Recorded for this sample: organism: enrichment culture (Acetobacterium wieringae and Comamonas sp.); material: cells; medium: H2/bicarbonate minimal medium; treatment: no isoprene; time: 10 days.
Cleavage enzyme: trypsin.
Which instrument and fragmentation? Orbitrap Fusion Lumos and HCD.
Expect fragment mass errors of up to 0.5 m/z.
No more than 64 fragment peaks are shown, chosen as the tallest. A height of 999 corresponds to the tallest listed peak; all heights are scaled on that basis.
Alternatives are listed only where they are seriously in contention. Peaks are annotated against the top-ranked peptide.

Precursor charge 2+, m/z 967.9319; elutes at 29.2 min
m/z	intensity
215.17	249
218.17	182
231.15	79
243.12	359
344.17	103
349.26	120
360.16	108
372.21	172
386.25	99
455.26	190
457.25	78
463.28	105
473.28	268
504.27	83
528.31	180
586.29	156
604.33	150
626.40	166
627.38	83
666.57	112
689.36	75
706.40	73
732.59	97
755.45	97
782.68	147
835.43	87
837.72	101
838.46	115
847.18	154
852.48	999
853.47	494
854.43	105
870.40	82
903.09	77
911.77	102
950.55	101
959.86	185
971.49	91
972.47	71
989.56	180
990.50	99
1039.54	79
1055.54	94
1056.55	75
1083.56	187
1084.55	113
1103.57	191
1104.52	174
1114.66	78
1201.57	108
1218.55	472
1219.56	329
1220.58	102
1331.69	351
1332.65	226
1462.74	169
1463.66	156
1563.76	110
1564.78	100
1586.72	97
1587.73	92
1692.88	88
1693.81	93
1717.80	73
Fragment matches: {"215.17": "a2", "218.17": "y2", "243.12": "b2", "344.17": "a3", "349.26": "y3", "372.21": "b3", "455.26": "b4-H2O", "463.28": "y4", "473.28": "b4", "586.29": "b5-H2O", "604.33": "b5", "626.40": "y5", "627.38": "y5 isotope", "666.57": "y11²⁺", "689.36": "a6", "755.45": "y6", "782.68": "y13²⁺", "835.43": "y7-NH3", "847.18": "y14²⁺", "852.48": "y7", "853.47": "y7 isotope", "971.49": "y8-H2O", "989.56": "y8", "990.50": "y8 isotope", "1055.54": "a9", "1083.56": "b9", "1084.55": "b9 isotope", "1103.57": "y9", "1201.57": "y10-NH3", "1218.55": "y10", "1219.56": "y10 isotope", "1331.69": "y11", "1332.65": "y11 isotope", "1462.74": "y12", "1463.66": "y12 isotope", "1563.76": "y13", "1564.78": "y13 isotope", "1586.72": "b13", "1587.73": "b13 isotope", "1692.88": "y14", "1693.81": "y14 isotope", "1717.80": "b14"}
Sequence: LEETMIDNHPEYNMAK - near certain
PTMs: none; Calculated monoisotopic mass: 1933.8550 Da; Intensity explained: 78%; Cleavages seen: 13 of 15; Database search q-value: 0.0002; Measured neutral mass: 1933.849 Da; Order taken from the database: L1-E2, A15-K16